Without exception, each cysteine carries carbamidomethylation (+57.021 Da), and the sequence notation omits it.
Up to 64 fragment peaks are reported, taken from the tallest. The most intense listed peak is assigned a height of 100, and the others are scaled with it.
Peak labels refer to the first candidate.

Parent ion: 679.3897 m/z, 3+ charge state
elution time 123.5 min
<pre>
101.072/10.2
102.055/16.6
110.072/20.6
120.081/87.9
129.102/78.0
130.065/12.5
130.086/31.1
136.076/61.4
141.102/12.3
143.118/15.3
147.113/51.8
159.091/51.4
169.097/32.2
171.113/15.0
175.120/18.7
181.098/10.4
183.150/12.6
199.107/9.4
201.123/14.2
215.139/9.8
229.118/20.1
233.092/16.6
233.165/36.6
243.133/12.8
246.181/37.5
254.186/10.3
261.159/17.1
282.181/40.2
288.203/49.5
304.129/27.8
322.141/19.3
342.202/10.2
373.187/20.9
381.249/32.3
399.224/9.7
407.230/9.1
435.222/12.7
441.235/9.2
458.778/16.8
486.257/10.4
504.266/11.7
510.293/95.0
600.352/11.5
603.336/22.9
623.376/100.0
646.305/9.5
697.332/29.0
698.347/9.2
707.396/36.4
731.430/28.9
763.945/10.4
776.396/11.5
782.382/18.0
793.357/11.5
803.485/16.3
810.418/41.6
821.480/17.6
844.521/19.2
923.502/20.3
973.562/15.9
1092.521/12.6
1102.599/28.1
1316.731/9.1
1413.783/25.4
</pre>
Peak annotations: no assignments
Call: unidentified
Precursor neutral mass: 2035.147 Da

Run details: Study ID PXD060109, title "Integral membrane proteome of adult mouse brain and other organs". The sample under study is from Mus musculus. Sample details: genotype: wild type; material: heart; extract: integral membrane fraction (carbonate-extracted); time: adult. The digestion used trypsin.